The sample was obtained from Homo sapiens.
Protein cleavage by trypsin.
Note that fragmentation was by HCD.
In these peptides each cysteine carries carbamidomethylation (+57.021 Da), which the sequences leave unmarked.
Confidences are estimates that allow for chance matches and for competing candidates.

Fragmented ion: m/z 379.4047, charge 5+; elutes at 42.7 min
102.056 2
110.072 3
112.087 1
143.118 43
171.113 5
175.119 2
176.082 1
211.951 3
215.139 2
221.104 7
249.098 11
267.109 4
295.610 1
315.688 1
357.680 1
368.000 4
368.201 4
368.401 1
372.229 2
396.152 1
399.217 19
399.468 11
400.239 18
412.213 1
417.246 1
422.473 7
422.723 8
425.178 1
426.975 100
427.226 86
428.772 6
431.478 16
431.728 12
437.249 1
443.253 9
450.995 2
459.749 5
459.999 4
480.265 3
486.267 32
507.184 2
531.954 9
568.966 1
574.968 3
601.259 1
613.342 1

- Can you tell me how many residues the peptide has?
  The peptide has 16 residues.

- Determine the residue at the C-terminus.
  Arginine (R)

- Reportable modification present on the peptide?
  Modifications to report: none.

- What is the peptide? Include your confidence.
  GLEHEEARDLLGRLER (prob. 99%)

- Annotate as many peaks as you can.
  175.119 -> y1, 417.246 -> y3, 315.688 -> y5++, 372.229 -> y6++, 428.772 -> y7++, 400.239 -> y10+++, 443.253 -> y11+++, 486.267 -> y12+++, 531.954 -> y13+++, 574.968 -> y14+++, 368.000 -> y15^5, 171.113 -> b2, 613.342 -> y5-NH3, 143.118 -> a2, 396.152 -> int. EHE, 102.056 -> immonium E, 110.072 -> immonium H, 112.087 -> immonium R-NH3, 368.201 -> y15^5 isotope, 368.401 -> y15^5 2nd isotope